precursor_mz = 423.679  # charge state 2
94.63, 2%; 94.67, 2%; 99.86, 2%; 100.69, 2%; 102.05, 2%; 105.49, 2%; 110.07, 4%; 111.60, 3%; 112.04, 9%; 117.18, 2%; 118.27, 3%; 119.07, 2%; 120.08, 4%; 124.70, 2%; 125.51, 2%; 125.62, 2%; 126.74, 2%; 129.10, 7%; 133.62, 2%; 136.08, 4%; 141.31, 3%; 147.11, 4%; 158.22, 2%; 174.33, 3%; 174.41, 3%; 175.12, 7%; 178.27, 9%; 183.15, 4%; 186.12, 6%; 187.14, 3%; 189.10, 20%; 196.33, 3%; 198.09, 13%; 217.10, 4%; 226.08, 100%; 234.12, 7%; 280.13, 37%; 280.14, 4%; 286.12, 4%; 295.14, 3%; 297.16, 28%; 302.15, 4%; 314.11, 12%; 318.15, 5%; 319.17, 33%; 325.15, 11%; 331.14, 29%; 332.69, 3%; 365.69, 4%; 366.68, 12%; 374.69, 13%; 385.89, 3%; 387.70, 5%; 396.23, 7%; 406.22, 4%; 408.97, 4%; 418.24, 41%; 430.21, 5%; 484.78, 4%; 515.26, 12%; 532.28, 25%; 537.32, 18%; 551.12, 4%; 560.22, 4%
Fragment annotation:
175.12 → y1+
319.17 → y3+
418.24 → y4+
532.28 → y5+
302.15 → y3-NH3+
515.26 → y5-NH3+
217.10 → b2-H3PO4+
331.14 → b3-H3PO4+
430.21 → b4-H3PO4+
374.69 → precursor-H3PO4++
120.08 → immonium F
ID: S(ph)FNVGSR
Posterior probability: 99%
Formula: C32H52N11O14P
Monoisotopic mass: 845.3433 Da
Measured neutral mass: 845.343 Da
Stretches of unproven order: S1-F2, G5-S6

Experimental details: The study covers Saccharomyces cerevisiae and Homo sapiens. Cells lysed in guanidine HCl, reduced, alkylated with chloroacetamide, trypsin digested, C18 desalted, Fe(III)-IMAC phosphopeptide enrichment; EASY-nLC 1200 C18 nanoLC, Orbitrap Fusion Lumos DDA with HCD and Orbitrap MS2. The sample: extract: phosphopeptides (Fe(III)-IMAC enrichment). MS/MS acquired on Orbitrap Fusion Lumos.